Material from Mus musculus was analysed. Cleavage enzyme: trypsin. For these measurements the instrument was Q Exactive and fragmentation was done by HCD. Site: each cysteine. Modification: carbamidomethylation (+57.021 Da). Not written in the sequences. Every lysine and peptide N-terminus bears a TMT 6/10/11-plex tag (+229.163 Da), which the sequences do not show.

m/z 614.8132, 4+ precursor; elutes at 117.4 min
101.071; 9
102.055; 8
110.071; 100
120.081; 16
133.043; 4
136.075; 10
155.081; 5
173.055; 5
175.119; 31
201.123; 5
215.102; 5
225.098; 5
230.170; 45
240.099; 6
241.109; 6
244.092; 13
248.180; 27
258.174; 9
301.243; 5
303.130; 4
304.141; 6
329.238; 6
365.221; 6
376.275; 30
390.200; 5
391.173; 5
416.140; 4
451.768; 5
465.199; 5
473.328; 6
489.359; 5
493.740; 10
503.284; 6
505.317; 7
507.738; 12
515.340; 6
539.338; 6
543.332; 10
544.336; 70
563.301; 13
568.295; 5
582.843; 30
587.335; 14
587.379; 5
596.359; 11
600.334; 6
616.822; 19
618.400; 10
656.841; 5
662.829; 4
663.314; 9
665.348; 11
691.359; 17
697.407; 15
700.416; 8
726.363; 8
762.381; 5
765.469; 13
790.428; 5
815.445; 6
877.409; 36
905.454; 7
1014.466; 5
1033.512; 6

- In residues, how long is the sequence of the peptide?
  The peptide has 19 residues.

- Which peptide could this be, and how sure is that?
  CLCVDHLPPGFSDVDALRR
Estimated confidence: 99%

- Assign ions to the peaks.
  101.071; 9 [n/a]
102.055; 8 [n/a]
110.071; 100 [H immonium]
120.081; 16 [F immonium]
133.043; 4 [C(cam) immonium]
136.075; 10 [n/a]
155.081; 5 [n/a]
173.055; 5 [n/a]
175.119; 31 [y1+]
201.123; 5 [n/a]
215.102; 5 [n/a]
225.098; 5 [n/a]
230.170; 45 [cleaved tag]
240.099; 6 [n/a]
241.109; 6 [n/a]
244.092; 13 [n/a]
248.180; 27 [n/a]
258.174; 9 [y4++]
301.243; 5 [n/a]
303.130; 4 [n/a]
304.141; 6 [n/a]
329.238; 6 [n/a]
365.221; 6 [y6++]
376.275; 30 [n/a]
390.200; 5 [b1+]
391.173; 5 [n/a]
416.140; 4 [n/a]
451.768; 5 [n/a]
465.199; 5 [n/a]
473.328; 6 [n/a]
489.359; 5 [n/a]
493.740; 10 [n/a]
503.284; 6 [b2+]
505.317; 7 [n/a]
507.738; 12 [b6++]
515.340; 6 [y4+]
539.338; 6 [n/a]
543.332; 10 [n/a]
544.336; 70 [n/a]
563.301; 13 [n/a]
568.295; 5 [y10++]
582.843; 30 [n/a]
587.335; 14 [n/a]
587.379; 5 [n/a]
596.359; 11 [n/a]
600.334; 6 [n/a]
616.822; 19 [y11++]
618.400; 10 [n/a]
656.841; 5 [y12-NH3++]
662.829; 4 [n/a]
663.314; 9 [b3+]
665.348; 11 [y12++]
691.359; 17 [n/a]
697.407; 15 [n/a]
700.416; 8 [n/a]
726.363; 8 [n/a]
762.381; 5 [b4+]
765.469; 13 [n/a]
790.428; 5 [n/a]
815.445; 6 [n/a]
877.409; 36 [b5+]
905.454; 7 [n/a]
1014.466; 5 [b6+]
1033.512; 6 [n/a]

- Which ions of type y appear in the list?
  y1, y4, y6, y10, y11 and y12.

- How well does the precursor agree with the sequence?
  A theoretical m/z of 614.8149 puts the error at -2.7 ppm.